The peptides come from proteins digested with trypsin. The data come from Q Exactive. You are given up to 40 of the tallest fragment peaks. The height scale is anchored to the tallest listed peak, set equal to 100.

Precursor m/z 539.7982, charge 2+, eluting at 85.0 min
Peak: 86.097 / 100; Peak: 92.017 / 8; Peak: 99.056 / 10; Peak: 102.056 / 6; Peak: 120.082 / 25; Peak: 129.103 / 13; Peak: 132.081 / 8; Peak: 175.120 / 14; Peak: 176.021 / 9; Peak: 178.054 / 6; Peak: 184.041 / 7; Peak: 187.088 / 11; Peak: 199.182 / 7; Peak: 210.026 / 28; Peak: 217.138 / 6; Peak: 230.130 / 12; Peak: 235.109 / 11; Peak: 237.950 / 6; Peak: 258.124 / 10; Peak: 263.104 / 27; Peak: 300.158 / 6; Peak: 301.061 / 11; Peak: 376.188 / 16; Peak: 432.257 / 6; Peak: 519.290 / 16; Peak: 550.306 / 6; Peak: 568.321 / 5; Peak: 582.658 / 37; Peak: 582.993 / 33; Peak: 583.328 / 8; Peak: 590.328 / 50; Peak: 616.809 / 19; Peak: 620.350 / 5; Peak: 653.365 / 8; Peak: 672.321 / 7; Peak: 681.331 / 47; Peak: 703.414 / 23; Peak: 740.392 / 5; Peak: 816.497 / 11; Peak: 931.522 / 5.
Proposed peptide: FDLIASGVTR
Conf.: secure
Competing matches: n/a
Molecular formula: C48H79N13O15
Mass error: -0.0 ppm
Matched intensity: 47%
Cleavages seen: 7 of 9
Measured neutral mass: 1077.582 Da
Order not fixed by the main ion series: G7-T9
Peak labels:
Peak: 86.097 / 100 = imm(L/I); Peak: 92.017 / 8 = unassigned; Peak: 99.056 / 10 = unassigned; Peak: 102.056 / 6 = unassigned; Peak: 120.082 / 25 = imm(F); Peak: 129.103 / 13 = unassigned; Peak: 132.081 / 8 = unassigned; Peak: 175.120 / 14 = y(1); Peak: 176.021 / 9 = unassigned; Peak: 178.054 / 6 = unassigned; Peak: 184.041 / 7 = unassigned; Peak: 187.088 / 11 = unassigned; Peak: 199.182 / 7 = unassigned; Peak: 210.026 / 28 = unassigned; Peak: 217.138 / 6 = unassigned; Peak: 230.130 / 12 = unassigned; Peak: 235.109 / 11 = a(2); Peak: 237.950 / 6 = unassigned; Peak: 258.124 / 10 = unassigned; Peak: 263.104 / 27 = b(2); Peak: 300.158 / 6 = unassigned; Peak: 301.061 / 11 = unassigned; Peak: 376.188 / 16 = b(3); Peak: 432.257 / 6 = y(4); Peak: 519.290 / 16 = y(5); Peak: 550.306 / 6 = unassigned; Peak: 568.321 / 5 = unassigned; Peak: 582.658 / 37 = unassigned; Peak: 582.993 / 33 = unassigned; Peak: 583.328 / 8 = unassigned; Peak: 590.328 / 50 = y(6); Peak: 616.809 / 19 = unassigned; Peak: 620.350 / 5 = unassigned; Peak: 653.365 / 8 = unassigned; Peak: 672.321 / 7 = unassigned; Peak: 681.331 / 47 = unassigned; Peak: 703.414 / 23 = y(7); Peak: 740.392 / 5 = unassigned; Peak: 816.497 / 11 = y(8); Peak: 931.522 / 5 = y(9).